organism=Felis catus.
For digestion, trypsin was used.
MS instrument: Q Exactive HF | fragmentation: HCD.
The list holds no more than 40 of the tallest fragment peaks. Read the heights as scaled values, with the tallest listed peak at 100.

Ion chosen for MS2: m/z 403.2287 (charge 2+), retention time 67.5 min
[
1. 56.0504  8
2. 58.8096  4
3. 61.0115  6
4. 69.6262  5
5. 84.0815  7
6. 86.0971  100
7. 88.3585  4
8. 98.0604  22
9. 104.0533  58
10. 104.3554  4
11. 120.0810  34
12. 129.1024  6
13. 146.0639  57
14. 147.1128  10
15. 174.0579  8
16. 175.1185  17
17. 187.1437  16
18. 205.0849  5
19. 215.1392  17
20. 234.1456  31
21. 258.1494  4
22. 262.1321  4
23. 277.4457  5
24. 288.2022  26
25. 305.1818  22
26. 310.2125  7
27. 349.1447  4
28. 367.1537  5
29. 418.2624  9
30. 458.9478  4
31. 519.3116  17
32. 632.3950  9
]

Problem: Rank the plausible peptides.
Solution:
  (ac)-MLTLASK | 0.99

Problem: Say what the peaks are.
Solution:
84.0815,imm(K-NH3)
86.0971,imm(L/I)
104.0533,imm(M)
129.1024,y1-H2O
146.0639,a1
147.1128,y1
174.0579,b1
187.1437,internal-LT-CO
215.1392,internal-LT
234.1456,y2
305.1818,y3
418.2624,y4
519.3116,y5
632.3950,y6

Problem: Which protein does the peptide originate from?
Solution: UBC core domain-containing protein (UBE2F, A0ABI7WZB3), residues 1 to 7.

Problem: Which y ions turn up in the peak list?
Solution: y1, y2, y3, y4, y5 and y6.

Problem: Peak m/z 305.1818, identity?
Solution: The peak at m/z 305.1818 is the ion y3, which here means the last 3 residues (ASK), charge 1+.

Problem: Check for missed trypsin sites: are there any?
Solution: Missed sites: 0.